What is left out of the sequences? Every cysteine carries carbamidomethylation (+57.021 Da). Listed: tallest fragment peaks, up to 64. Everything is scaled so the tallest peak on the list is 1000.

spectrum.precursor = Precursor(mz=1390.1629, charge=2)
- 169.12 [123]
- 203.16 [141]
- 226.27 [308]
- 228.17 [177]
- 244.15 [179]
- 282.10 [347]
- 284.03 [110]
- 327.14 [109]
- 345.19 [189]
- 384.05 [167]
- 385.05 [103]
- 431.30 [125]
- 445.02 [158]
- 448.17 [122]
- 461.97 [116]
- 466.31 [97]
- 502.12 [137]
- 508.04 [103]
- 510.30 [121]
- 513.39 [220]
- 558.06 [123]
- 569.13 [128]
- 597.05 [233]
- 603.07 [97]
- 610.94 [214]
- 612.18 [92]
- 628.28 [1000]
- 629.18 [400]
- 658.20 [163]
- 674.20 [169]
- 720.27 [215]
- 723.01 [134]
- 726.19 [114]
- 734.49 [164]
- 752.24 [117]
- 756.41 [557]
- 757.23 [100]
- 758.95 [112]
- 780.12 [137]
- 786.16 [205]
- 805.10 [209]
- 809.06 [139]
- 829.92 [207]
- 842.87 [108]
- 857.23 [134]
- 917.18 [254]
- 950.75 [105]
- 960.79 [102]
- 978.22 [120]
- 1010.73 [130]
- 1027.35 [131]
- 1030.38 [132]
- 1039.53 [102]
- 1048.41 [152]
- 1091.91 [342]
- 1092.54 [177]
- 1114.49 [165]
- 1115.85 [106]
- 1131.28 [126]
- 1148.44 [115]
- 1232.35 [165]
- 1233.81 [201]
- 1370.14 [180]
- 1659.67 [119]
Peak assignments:
628.28  y5
756.41  y6
629.18  y5 isotope
1091.91  y19^2
345.19  y3
244.15  y2
1114.49  y10
203.16  b2
723.01  y13^2
1659.67  y15
1148.44  y20^2
327.14  y3-H2O
757.23  y6 isotope
Candidates, best first:
1) SDIPALYNDMSQSQDSASIKPWTPK	99%
PTMs: none; Chemical formula: C121H187N31O42S; Monoisotopic mass: 2778.3171 Da; Precursor error: -2.1 ppm; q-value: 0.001; Protein: Telomere-associated protein RIF1 (Rif1, Q9XZ34); Residues: 721-745; Protein's organism: Drosophila melanogaster; Order not fixed by the main ion series: S1-D2, I3-A5, Y7-M10, S11-Q12, S13-D15, S16-I19, P21-W22, P24-K25

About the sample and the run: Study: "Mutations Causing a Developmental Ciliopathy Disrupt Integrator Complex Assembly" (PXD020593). Organisms in this study: Drosophila melanogaster and Homo sapiens. The study identifies INTS13 germline variants in families with an oral-facial-digital ciliopathy and tests how they affect Integrator complex assembly. These runs are affinity pull-downs from nuclear extracts of S2 cells expressing tagged wild-type INTS13, the two patient-derived INTS13 variants, or INTS15, compared with control pull-downs, to identify co-purifying Integrator subunits. Proteolysis: trypsin. Spectrometer: Orbitrap Fusion. MS2 resolution: low (0.5 m/z tolerance).